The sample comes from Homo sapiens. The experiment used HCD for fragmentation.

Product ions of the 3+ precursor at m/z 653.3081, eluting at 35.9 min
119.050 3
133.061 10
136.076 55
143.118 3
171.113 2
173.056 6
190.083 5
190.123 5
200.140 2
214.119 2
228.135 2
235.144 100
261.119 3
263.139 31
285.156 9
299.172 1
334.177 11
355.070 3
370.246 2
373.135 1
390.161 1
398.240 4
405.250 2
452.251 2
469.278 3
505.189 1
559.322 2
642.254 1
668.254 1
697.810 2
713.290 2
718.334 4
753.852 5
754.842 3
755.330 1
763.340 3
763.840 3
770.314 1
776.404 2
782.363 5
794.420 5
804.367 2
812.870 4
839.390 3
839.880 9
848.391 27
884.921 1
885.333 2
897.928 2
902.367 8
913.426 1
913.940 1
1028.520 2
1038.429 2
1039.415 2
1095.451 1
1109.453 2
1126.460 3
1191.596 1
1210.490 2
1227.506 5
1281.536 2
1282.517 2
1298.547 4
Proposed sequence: YVAVNLATSHPHYDEAGN
Match probability: 99%
Mods: none
Chemical formula: C86H124N24O29
Calculated mass: 1956.8966 Da
Intensity explained: 84%
From protein: Beta,beta-carotene 15,15'-dioxygenase (BCO1, Q9HAY6)
Organism: Homo sapiens
Observed mass: 1956.902 Da
Residues whose order the peaks leave open: N5-L6, S9-H10, P11-H12
Peak identities:
a2 235.144
imm Y 136.076
b2 263.139
y16^2 848.391
b3 334.177
y1 133.061
int AVN 285.156
y16-NH3^2 839.880
y8 902.367
y2-NH3 173.056
y2 190.083
y11 1227.506
int AVNL 398.240
y12 1298.547
y15^2 812.870
int VA-CO 143.118
y14^2+i 763.840
y14^2 763.340
y16-H2O^2 839.390
y3 261.119
y10 1126.460
int VA 171.113
int NL 228.135
y8-NH3 885.333
y17^2 897.928
int PHYDEA 713.290
y13-NH3^2 697.810
y15-NH3^2 804.367
int NL-CO 200.140
int VN 214.119
b17^2 913.426
int NLA 299.172
y4 390.161
b16^2 884.921
y6 668.254
y4-NH3 373.135
int PHYDE 642.254
y5 505.189